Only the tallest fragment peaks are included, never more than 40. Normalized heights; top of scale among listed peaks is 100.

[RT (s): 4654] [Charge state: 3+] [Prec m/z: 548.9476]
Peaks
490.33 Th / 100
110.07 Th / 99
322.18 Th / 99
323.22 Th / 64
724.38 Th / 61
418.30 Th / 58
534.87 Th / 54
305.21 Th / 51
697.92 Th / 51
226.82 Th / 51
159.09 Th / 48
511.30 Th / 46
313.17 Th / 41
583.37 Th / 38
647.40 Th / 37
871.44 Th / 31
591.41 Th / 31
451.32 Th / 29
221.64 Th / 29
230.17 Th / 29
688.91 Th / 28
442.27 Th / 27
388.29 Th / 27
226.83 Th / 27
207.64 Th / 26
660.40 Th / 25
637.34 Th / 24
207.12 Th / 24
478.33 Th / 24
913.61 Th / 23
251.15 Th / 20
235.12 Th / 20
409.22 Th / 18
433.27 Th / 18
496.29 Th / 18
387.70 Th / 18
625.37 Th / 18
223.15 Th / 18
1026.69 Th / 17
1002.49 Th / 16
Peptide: [+304.2071]-HSNMFSWLYR
Confidence in the match: very high
PTMs: a TMTpro tag on the N-terminus; Mass error: +0.4 ppm; Matched intensity: 40%; Bond coverage: 5 of 9; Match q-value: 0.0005; Species: Bdellovibrio bacteriovorus; Neutral mass: 1643.821 Da; Residues whose order the peaks leave open: S2-N3, W7-R10
Ion assignments: Imm-H 110.07, Imm-W 159.09, b1^2 221.64, cleaved tag 305.21, b3-H2O^2 313.17, b3^2 322.18, b4^2 387.70, b1 442.27, b2-H2O 511.30, y4 637.34, y5 724.38, y6 871.44, y7 1002.49

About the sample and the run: Origin (species): Bdellovibrio bacteriovorus HD100. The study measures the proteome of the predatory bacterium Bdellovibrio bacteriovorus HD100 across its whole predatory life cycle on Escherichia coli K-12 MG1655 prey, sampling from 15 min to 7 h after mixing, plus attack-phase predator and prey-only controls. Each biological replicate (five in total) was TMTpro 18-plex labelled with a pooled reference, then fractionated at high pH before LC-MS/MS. Sample conditions: strain: HD100 and K-12 MG1655; material: cell pellet; genotype: wild type; medium: Ca/HEPES buffer. The proteins had been digested by trypsin. The peptides were measured on Orbitrap Fusion Lumos.